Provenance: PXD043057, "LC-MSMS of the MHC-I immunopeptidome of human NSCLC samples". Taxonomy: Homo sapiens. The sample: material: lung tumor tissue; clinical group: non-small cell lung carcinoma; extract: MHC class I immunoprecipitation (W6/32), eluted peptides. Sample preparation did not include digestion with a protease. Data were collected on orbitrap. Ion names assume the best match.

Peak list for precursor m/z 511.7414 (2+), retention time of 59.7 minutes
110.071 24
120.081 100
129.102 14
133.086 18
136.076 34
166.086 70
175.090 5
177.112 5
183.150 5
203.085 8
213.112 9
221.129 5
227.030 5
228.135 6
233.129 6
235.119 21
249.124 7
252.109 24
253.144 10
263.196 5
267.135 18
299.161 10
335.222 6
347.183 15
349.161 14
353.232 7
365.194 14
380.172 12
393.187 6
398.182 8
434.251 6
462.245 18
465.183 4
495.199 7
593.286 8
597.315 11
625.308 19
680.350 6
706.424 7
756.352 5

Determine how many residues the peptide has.
The peptide has 9 residues.

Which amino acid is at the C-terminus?
F, phenylalanine.

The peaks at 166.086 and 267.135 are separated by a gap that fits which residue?
Delta = 101.049; match: threonine (T) (residue mass 101.048).

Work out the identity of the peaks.
110.071 immonium H, 120.081 immonium F, 166.086 y1, 228.135 internal GGL, 235.119 b2, 249.124 y2-18, 252.109 internal HGG, 267.135 y2, 349.161 b4, 365.194 internal HGGL, 434.251 a5, 462.245 b5, 756.352 b7

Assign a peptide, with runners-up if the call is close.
{"PHGGLM(ox)FTF": "fairly confident", "YPHNLMTF": "doubtful"}
More than one peptide fits the precursor and some of the fragments.